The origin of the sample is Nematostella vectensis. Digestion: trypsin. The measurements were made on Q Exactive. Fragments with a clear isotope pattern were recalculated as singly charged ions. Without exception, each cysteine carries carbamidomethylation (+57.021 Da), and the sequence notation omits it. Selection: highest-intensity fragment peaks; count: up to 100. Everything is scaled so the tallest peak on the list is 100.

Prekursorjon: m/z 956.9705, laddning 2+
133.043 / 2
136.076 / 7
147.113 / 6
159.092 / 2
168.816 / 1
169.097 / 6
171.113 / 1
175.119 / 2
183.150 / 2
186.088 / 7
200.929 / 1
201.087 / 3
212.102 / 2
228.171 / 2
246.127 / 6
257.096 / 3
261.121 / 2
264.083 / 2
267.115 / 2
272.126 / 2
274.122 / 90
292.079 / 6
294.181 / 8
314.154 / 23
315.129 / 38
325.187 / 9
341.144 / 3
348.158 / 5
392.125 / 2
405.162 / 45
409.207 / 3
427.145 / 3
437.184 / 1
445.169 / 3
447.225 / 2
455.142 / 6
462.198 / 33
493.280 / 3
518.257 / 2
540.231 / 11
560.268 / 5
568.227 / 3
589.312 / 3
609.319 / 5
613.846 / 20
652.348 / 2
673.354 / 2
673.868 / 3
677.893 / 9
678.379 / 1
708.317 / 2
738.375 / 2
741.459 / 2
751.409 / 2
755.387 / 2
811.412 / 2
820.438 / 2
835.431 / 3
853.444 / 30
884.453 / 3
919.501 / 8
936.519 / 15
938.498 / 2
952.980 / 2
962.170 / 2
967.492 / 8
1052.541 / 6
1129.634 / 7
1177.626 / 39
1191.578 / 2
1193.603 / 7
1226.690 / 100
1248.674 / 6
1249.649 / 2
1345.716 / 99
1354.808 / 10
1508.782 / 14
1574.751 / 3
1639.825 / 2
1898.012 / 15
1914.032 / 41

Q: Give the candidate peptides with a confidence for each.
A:
  LCMYPAPLNPFTVDFK | confident

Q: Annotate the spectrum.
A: {"immonium C(cam)": 133.043, "immonium Y": 136.076, "y1": 147.113, "PA internal": 169.097, "NP internal": 212.102, "a2": 246.127, "YP internal": 261.121, "CM-CO internal": 264.083, "b2": 274.122, "CM internal": 292.079, "y2": 294.181, "PLN internal": 325.187, "b3": 405.162, "y3": 409.207, "CMY internal": 455.142, "PAPLN internal": 493.280, "a4": 540.231, "PFTVD internal": 560.268, "b4": 568.227, "y10^2+": 589.312, "y5": 609.319, "y12^2+": 673.354, "y6-H2O": 738.375, "y14-H2O^2+": 811.412, "y7-H2O": 835.431, "y7": 853.444, "y8": 967.492, "y10": 1177.626, "y11": 1248.674, "y12": 1345.716, "y13": 1508.782, "y14": 1639.825}

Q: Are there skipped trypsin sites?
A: Missed cleavages: none.